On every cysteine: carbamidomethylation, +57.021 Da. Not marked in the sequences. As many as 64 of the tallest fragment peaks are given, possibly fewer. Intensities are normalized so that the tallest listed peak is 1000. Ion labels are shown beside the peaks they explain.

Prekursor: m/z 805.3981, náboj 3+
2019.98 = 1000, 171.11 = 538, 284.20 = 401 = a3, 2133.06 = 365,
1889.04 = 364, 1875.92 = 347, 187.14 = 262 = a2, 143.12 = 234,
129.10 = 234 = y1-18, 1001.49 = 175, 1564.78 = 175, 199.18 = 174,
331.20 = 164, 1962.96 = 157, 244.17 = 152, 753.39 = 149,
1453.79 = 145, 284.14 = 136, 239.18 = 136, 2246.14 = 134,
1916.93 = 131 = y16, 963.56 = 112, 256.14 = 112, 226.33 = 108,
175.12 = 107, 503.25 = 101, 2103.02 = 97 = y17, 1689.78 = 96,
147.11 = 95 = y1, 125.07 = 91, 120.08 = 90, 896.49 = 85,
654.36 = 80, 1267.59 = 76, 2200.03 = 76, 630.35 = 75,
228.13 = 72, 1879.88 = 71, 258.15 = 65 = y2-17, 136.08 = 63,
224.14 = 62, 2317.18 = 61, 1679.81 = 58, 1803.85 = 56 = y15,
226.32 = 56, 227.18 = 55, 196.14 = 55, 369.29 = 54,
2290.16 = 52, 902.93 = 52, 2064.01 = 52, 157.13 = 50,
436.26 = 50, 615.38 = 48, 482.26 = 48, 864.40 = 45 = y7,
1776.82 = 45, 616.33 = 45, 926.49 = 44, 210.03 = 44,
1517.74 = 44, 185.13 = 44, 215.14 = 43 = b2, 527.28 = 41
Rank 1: TIPWLENRVPENTMQAMQQK, very likely, 90%
PTMs: none | Molecular formula: C104H168N30O32S2 | Calculated mass: 2413.1882 Da | Intensity explained: 17% | Backbone bonds with an ion: 6 of 19 | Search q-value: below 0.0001 | Neutral mass: 2413.172 Da | Order not shown by the fragments: T1-I2, E6-T13, M14-Q19
Further peaks fit a co-eluting peptide: VALIGSPVDLTYRYDHLGDSPK (3+), giving b2 171.11, y2 244.17, y3 331.20, y5 503.25, y6 616.33, y7 753.39, y13 1564.78, y14 1679.81, y16 1875.92, y17 1962.96, y18 2019.98, y19 2133.06, y20 2246.14, y21 2317.18

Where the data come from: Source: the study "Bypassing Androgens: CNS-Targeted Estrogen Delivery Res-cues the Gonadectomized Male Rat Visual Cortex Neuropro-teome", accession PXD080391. The analysed material came from Rattus norvegicus. The sample: strain: Brown Norway; material: visual cortex. Enzyme: trypsin. Analysis was carried out on Orbitrap Exploris 480.